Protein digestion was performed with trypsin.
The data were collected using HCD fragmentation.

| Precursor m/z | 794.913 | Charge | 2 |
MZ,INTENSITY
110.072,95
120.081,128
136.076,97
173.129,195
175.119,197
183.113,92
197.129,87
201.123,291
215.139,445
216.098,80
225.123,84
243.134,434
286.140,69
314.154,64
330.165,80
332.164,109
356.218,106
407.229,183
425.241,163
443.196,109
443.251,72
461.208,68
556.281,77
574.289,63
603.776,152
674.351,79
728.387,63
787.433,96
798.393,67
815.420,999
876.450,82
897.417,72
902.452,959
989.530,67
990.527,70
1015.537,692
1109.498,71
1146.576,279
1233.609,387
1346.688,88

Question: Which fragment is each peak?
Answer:
175.119: y1
815.420: y7
902.452: y8
1015.537: y9
1146.576: y10
1233.609: y11
1346.688: y12
243.134: b2
356.218: b3
443.251: b4
574.289: b5
798.393: y7-NH3
225.123: b2-H2O
425.241: b4-H2O
556.281: b5-H2O
215.139: a2
173.129: int(LS-CO)
183.113: int(LS-H2O)
201.123: int(LS)
314.154: int(LSM-H2O)
332.164: int(LSM)

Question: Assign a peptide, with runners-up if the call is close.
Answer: ELLSMLSPANMQVR - confident, 99%

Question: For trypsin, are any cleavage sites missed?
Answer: There are none.

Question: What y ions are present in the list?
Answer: y1, y7, y8, y9, y10, y11 and y12.

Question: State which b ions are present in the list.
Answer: b2, b3, b4 and b5.

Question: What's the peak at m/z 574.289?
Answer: The peak at m/z 574.289 is assigned to b5, which represents the first 5 residues (ELLSM), charge 1+.